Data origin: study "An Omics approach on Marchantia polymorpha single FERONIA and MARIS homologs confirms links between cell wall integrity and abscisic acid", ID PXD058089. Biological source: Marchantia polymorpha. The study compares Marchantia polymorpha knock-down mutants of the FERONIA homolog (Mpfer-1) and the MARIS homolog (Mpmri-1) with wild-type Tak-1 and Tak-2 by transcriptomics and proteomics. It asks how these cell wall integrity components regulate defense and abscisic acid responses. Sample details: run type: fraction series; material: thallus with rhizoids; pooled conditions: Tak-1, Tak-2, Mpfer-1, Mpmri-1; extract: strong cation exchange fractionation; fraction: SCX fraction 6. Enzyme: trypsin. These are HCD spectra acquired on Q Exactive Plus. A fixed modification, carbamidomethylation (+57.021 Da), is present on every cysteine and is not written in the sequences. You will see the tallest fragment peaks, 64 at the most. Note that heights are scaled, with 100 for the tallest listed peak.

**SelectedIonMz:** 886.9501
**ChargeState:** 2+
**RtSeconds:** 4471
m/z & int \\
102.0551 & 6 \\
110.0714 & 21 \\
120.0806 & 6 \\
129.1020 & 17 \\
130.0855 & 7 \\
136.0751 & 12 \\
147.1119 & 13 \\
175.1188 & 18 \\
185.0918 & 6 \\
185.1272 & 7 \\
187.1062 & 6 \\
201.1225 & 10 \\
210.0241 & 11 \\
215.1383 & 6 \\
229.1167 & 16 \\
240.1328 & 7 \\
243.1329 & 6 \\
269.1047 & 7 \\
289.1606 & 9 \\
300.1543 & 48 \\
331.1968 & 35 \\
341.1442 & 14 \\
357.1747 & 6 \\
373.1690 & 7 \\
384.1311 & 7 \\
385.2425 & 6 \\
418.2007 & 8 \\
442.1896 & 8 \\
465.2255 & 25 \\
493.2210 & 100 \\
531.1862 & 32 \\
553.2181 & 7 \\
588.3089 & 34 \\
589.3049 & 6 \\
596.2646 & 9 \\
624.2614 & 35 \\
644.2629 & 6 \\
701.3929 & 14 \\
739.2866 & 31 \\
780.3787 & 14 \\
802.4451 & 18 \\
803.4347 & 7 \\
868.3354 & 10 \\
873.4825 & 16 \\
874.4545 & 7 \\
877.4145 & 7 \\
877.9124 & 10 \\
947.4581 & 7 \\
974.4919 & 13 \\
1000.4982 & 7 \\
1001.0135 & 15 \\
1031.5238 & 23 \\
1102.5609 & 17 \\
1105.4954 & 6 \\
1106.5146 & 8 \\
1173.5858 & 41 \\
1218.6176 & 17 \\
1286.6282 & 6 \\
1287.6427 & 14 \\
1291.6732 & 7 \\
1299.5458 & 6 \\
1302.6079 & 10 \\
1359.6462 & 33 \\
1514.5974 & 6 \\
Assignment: SVADLNAAGPTGSATVWR
Probability correct: 90%
Modifications: none; Molecular formula: C76H121N23O26; Monoisotopic mass: 1771.8853 Da; Bonds covered: 8 of 17; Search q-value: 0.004; Order not shown by the fragments: S1-V2, A3-D4, P10-W17
Fragment annotation: {"1173.5858": "y12", "1031.5238": "y10", "175.1188": "y1", "1102.5609": "y11", "1287.6427": "y13", "974.4919": "y9", "240.1328": "b3-H2O", "373.1690": "b4", "187.1062": "b2"}
Likely also present: LDALGEGNEATIGLENR/2 at m/z 886.44, with b2 229.1167, y2 289.1606, b3 300.1543, y3 418.2007, y5 588.3089, y6 701.3929, y13 1359.6462